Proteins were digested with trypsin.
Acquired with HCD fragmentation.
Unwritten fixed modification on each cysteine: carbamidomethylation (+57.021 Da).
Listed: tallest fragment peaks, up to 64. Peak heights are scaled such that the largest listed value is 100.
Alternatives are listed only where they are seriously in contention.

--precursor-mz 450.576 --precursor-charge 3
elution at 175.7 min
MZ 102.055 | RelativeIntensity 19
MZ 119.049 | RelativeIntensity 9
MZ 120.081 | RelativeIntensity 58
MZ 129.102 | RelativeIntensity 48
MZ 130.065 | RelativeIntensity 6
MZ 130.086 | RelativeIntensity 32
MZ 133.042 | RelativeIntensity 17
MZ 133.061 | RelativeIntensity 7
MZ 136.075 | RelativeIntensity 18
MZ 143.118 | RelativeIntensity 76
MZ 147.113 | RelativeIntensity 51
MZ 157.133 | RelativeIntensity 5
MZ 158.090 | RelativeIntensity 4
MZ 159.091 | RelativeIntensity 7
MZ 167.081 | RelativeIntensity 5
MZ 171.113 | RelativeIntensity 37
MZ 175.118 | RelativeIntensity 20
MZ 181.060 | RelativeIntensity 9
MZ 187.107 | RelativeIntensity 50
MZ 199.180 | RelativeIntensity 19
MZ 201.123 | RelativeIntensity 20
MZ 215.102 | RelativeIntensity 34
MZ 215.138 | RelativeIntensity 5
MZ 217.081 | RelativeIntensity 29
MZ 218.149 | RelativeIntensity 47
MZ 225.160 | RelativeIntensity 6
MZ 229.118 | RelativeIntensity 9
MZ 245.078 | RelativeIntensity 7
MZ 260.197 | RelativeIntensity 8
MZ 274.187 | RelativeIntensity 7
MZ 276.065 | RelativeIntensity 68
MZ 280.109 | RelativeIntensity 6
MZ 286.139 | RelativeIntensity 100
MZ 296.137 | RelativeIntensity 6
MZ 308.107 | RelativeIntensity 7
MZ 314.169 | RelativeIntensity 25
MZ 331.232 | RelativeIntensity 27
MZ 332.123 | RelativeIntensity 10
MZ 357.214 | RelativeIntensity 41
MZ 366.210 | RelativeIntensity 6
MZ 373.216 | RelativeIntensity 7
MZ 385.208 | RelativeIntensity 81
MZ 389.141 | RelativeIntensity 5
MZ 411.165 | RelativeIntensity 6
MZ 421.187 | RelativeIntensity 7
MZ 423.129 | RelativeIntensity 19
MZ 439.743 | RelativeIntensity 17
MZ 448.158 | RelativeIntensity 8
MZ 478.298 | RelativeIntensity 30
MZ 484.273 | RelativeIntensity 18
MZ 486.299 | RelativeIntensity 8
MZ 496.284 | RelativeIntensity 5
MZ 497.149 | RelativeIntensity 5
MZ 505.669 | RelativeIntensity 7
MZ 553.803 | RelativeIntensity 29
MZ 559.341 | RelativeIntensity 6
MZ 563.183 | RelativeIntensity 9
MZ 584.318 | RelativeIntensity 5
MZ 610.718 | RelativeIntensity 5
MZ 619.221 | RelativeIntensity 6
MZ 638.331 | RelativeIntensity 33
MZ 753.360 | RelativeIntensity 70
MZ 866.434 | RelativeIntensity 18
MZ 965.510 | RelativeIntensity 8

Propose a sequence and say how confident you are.
AVDVVLDCFLAK [0.99]

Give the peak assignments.
y1 (147.11), y2 (218.15), y3 (331.23), y4 (478.30), y5 (638.33), y6 (753.36), y7 (866.43), y8 (965.51), b2 (171.11), b3 (286.14), b4 (385.21), b5 (484.27), y1-H2O (129.10), y1-NH3 (130.09), y2-NH3 (201.12), a2 (143.12), a4 (357.21), int VD-CO (187.11), int VD (215.10), int LD (229.12), int DC (276.07), int CF-CO (280.11), int CF (308.11), int VDV (314.17), int CFL (421.19), imm F (120.08), imm C(cam) (133.04)